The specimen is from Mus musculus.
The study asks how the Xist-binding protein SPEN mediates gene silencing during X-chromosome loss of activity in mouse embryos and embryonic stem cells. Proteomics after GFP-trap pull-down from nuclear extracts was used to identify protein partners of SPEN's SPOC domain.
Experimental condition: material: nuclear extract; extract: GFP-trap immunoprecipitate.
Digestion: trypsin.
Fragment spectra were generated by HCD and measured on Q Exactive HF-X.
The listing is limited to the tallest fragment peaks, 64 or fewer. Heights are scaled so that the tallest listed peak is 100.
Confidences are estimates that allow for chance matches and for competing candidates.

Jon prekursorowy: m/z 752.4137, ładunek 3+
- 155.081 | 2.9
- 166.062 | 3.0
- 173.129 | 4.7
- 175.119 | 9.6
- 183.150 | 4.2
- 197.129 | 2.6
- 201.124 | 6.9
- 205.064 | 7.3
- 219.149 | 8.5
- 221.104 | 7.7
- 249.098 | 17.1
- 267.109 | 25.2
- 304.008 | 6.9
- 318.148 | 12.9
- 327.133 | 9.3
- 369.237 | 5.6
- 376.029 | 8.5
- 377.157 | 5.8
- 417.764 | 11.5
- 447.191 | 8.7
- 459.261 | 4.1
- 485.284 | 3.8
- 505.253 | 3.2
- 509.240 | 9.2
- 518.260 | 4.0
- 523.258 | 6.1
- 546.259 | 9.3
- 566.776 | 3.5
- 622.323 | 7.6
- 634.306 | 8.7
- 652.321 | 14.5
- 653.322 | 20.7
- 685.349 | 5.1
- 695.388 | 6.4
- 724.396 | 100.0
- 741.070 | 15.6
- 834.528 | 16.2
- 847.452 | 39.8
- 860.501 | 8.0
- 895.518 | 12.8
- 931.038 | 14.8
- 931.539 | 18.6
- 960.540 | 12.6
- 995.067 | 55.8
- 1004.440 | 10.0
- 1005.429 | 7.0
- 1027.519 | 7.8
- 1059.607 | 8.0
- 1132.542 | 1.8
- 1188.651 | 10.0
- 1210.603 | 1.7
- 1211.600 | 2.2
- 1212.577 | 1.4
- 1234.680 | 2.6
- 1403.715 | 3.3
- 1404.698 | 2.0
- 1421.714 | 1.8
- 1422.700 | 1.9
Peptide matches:
- EHGAAASERLQLGTPPPLLAAR 90%
Calculated monoisotopic mass: 2254.2182 Da | Intensity explained: 34% | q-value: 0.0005 | From protein: RNA-binding protein 27 (Rbm27, Q5SFM8) | Taxon: Mus musculus | Order taken from the database: E1-H2, G3-A4, A6-T14, P16-A21
Ions assigned: 175.12 = y1+; 249.10 = b2-H2O+; 267.11 = b2+; 369.24 = y7++; 417.76 = y8++; 566.78 = b11-H2O++; 652.32 = b13-NH3++; 834.53 = y8+; 895.52 = y17++; 931.04 = y18++; 931.54 = y18++ isotope; 995.07 = y20++; 1132.54 = b11-H2O+; 1403.72 = b14-H2O+; 1404.70 = b14-NH3+; 1421.71 = b14+